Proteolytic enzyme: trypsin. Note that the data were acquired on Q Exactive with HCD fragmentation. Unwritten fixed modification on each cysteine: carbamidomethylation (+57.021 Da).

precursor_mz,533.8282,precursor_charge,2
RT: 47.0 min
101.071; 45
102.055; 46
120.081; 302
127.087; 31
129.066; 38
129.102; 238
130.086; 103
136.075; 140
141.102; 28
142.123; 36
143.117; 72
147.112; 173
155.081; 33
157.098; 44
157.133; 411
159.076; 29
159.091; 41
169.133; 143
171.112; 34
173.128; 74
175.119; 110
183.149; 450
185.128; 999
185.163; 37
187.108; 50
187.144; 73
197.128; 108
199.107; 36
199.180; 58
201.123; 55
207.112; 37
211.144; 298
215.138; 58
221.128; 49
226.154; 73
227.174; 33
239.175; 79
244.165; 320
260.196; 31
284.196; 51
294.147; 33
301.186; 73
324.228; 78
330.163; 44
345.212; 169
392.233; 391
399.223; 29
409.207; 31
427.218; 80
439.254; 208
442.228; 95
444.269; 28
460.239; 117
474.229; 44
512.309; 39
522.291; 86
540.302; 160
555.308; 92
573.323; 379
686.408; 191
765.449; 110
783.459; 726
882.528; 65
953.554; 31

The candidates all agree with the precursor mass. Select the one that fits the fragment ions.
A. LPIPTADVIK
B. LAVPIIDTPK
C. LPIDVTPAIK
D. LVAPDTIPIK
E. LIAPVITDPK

LAVPIIDTPK (B). Matching b and y ions: 5 for A, 11 for B, 6 for C, 7 for D and 6 for E.

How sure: 99%
Peak identities:
129.102: y1-H2O
130.086: y1-NH3
143.117: AV-CO internal
147.112: y1
157.133: a2
169.133: VP-CO internal
171.112: AV internal
183.149: PI-CO internal
185.128: b2
197.128: VP internal
199.107: TP internal
199.180: II-CO internal
211.144: PI internal
226.154: y2-H2O
227.174: II internal
244.165: y2
284.196: b3
324.228: PII internal
330.163: IDT internal
345.212: y3
392.233: y7^2
427.218: IDTP internal
439.254: PIID internal
442.228: y4-H2O
460.239: y4
540.302: PIIDT internal
555.308: y5-H2O
573.323: y5
686.408: y6
765.449: y7-H2O
783.459: y7
882.528: y8